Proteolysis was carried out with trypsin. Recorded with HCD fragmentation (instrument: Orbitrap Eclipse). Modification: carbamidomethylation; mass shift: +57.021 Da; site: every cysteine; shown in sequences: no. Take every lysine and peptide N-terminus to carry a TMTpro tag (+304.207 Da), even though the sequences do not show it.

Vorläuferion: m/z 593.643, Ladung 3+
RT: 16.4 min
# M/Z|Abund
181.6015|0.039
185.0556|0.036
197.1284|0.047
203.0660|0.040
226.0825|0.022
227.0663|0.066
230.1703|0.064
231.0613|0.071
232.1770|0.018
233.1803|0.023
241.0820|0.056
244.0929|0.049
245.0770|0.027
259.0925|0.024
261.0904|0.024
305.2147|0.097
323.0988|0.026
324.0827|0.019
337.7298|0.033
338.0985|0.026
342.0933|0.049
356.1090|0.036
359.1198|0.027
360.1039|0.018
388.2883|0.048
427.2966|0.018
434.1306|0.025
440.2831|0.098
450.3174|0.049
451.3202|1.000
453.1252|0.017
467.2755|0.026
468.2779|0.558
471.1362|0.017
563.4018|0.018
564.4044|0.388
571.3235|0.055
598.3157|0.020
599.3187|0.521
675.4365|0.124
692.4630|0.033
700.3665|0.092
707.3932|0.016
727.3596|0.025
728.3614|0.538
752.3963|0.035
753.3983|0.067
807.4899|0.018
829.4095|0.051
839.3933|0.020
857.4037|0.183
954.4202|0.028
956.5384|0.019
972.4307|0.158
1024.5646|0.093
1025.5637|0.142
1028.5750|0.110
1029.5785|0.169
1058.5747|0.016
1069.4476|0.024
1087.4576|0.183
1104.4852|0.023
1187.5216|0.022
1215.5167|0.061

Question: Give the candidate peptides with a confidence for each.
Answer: YMEEN(deam)DQLK (confidence 0.99)

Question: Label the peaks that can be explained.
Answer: N(deam)D-CO internal 203.0660, EN(deam)-H2O internal 227.0663, N(deam)D internal 231.0613, EE-H2O internal 241.0820, DQ internal 244.0929, EN(deam) internal 245.0770, EE internal 259.0925, ME internal 261.0904, tag ion 305.2147, EN(deam)D-H2O internal 342.0933, N(deam)DQ internal 359.1198, EN(deam)D internal 360.1039, a1 440.2831, y1 451.3202, b1 468.2779, y2 564.4044, a2 571.3235, b2 599.3187, y3-NH3 675.4365, y3 692.4630, a3 700.3665, b3 728.3614, y4 807.4899, a4 829.4095, b4-H2O 839.3933, b4 857.4037, b5-H2O 954.4202, b5 972.4307, b6-H2O 1069.4476, b6 1087.4576, a7 1187.5216, b7 1215.5167

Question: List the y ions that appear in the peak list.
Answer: y1, y2, y3 and y4.

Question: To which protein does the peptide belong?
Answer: B-cell receptor-associated protein 31 (Bcap31, Q61335), residues 150 to 158.

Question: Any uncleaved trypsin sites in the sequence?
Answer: Count: 0.

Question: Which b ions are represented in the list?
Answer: b1, b2, b3, b4, b5, b6 and b7.